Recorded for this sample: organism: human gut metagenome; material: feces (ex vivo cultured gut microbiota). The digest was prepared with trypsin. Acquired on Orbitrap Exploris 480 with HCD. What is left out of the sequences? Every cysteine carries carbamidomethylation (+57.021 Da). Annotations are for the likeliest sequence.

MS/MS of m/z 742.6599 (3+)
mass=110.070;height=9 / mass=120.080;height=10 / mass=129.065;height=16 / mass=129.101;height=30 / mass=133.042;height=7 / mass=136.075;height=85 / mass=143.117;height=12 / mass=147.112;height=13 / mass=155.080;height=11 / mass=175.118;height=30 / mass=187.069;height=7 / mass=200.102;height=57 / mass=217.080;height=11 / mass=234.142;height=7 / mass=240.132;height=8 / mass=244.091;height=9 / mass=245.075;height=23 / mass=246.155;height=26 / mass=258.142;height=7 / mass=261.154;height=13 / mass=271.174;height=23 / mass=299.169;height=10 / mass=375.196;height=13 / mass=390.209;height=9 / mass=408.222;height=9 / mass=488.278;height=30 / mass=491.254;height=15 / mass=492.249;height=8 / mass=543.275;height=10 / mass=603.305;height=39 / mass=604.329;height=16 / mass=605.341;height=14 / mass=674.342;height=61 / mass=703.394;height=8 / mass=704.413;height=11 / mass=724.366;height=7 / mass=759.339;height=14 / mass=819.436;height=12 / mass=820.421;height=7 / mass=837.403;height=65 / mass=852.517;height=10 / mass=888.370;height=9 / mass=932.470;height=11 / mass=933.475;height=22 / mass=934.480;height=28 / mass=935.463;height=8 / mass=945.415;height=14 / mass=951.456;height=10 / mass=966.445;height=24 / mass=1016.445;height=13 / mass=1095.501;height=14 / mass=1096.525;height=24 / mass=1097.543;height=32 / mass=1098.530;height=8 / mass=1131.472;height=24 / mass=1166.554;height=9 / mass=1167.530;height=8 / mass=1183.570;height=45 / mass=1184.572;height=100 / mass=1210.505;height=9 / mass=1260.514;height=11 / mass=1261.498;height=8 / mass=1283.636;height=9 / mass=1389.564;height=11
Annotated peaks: [(129.065, "int. GA"), (136.075, "imm. Y"), (175.118, "y1+"), (187.069, "int. EG"), (217.080, "int. DT"), (240.132, "b2-H2O+"), (244.091, "int. GAD"), (245.075, "int. DE"), (246.155, "y2+"), (258.142, "b2+"), (375.196, "y3+"), (488.278, "y4+"), (543.275, "b5+"), (603.305, "y5+"), (674.342, "y6+"), (759.339, "b7+"), (837.403, "y7+"), (945.415, "b9+"), (966.445, "y8+"), (1016.445, "b10+"), (1095.501, "y9+"), (1131.472, "b11+"), (1210.505, "y10+"), (1260.514, "b12+"), (1389.564, "b13+")]
Top candidate: KELGDTDEGADEEYADLEAR [0.99]
Calculated mass: 2224.9608 Da
Mass error: -1.3 ppm
Intensity explained: 46%
Backbone bonds with an ion: 14 of 19
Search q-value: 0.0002